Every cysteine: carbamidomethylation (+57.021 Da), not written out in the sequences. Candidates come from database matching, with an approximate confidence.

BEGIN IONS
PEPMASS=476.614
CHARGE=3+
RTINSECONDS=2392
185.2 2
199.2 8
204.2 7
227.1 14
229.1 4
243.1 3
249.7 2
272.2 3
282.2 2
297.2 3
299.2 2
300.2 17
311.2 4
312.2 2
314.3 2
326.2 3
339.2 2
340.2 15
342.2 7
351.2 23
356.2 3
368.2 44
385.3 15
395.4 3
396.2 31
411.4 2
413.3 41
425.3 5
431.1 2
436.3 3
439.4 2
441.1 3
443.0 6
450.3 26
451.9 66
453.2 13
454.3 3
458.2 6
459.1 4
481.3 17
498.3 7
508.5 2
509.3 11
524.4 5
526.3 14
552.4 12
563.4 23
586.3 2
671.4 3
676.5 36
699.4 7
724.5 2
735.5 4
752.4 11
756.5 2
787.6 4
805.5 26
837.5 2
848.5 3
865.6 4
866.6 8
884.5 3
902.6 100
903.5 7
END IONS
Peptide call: LGGNALPELIVFGK
ID confidence: 0.99
Other candidates: none in contention
Chemical formula: C67H110N16O18; Calculated mass: 1426.8184 Da; Cleavages seen: 9 of 13; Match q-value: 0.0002; Neutral mass: 1426.820 Da; Residues whose order the peaks leave open: L1-N4, G13-K14
Interpreted peaks: 204.2 (y2), 282.2 (y5++), 342.2 (b4), 351.2 (y3), 385.3 (a5), 396.2 (b5-NH3), 413.3 (b5), 450.3 (y4), 451.9 (y8++), 508.5 (y9++), 509.3 (b6-NH3), 526.3 (b6), 563.4 (y5), 676.5 (y6), 752.4 (b8), 805.5 (y7), 848.5 (b9-NH3), 865.6 (b9), 884.5 (y8-H2O), 902.6 (y8), 903.5 (y8 isotope)

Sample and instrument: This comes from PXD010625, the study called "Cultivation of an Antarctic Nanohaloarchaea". The sample: run type: fraction series; organism: Candidatus Nanohaloarchaeum antarcticus with Halorubrum lacusprofundi (enrichment co-culture); material: cells (whole cell protein extract); extract: SDS-PAGE gel slice, in-gel trypsin digest; fraction: gel slice 52-95 kDa. The proteins underwent trypsin digestion. The instrument was Orbitrap Fusion Lumos. Fragments were measured at unit resolution, so match them within 0.5 m/z.